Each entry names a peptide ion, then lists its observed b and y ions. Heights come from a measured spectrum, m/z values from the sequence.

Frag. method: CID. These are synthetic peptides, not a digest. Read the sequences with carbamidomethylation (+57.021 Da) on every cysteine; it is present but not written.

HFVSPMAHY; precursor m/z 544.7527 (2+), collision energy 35
182.081;40 [y1+] 236.121;1 [b4++] 261.112;2 [y4++]
284.648;11 [b5++] 285.135;794 [b2+] 309.639;1 [y5++]
319.140;256 [y2+] 350.168;6 [b6++] 353.155;4 [y6++]
384.203;118 [b3+] 385.686;30 [b7++] 390.177;69 [y3+]
454.216;926 [b8++] 471.235;66 [b4+] 476.223;8 [y8++]
568.288;3 [b5+] 618.270;193 [y5+] 699.328;87 [b6+]
705.302;363 [y6+] 770.365;662 [b7+] 804.371;1000 [y7+]
907.424;46 [b8+] 951.439;357 [y8+]

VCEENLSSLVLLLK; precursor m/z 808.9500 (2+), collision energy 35
260.106;136 [b2+] 260.197;136 [y2+] 373.281;125 [y3+]
389.149;56 [b3+] 393.278;4 [y7++] 486.365;266 [y4+]
493.336;1 [y9++] 518.192;69 [b4+] 550.358;7 [y10++]
585.433;146 [y5+] 632.234;66 [b5+] 679.401;41 [y12++]
698.517;90 [y6+] 745.319;273 [b6+] 759.416;120 [y13++]
785.549;256 [y7+] 832.351;36 [b7+] 872.582;1000 [y8+]
919.383;15 [b8+] 985.666;232 [y9+] 1032.467;55 [b9+]
1099.708;284 [y10+] 1131.535;125 [b10+] 1228.751;236 [y11+]
1244.619;94 [b11+] 1357.703;540 [b12+] 1357.794;540 [y12+]
1470.787;62 [b13+] 1517.824;3 [y13+]

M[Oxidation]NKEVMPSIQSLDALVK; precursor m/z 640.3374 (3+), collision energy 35
180.136;1 [y3++] 246.181;51 [y2+] 260.115;2 [b4++]
262.086;10 [b2+] 273.168;1 [y5++] 309.649;6 [b5++]
329.710;9 [y6++] 359.265;30 [y3+] 373.226;10 [y7++]
375.170;98 [b6++] 390.181;9 [b3+] 423.696;44 [b7++]
430.302;75 [y4+] 437.256;162 [y8++] 467.212;86 [b8++]
493.798;143 [y9++] 519.223;20 [b4+] 523.754;311 [b9++]
537.314;5 [y10++] 545.329;197 [y5+] 585.840;855 [y11++]
587.783;636 [b10++] 618.292;202 [b5+] 631.299;266 [b11++]
651.360;142 [y12++] 658.413;279 [y6+] 687.841;65 [b12++]
700.895;8 [y13++] 745.355;794 [b13++] 745.445;794 [y7+]
749.332;1000 [b6+] 765.416;21 [y14++] 780.873;31 [b14++]
829.463;43 [y15++] 837.415;248 [b15++] 846.385;19 [b7+]
873.504;773 [y8+] 886.950;544 [b16++] 933.417;119 [b8+]
986.588;62 [y9+] 1046.501;139 [b9+] 1073.620;34 [y10+]
1170.673;75 [y11+] 1174.559;4 [b10+] 1261.592;1 [b11+]
1301.713;2 [y12+] 1529.824;1 [y14+] 1657.919;1 [y15+]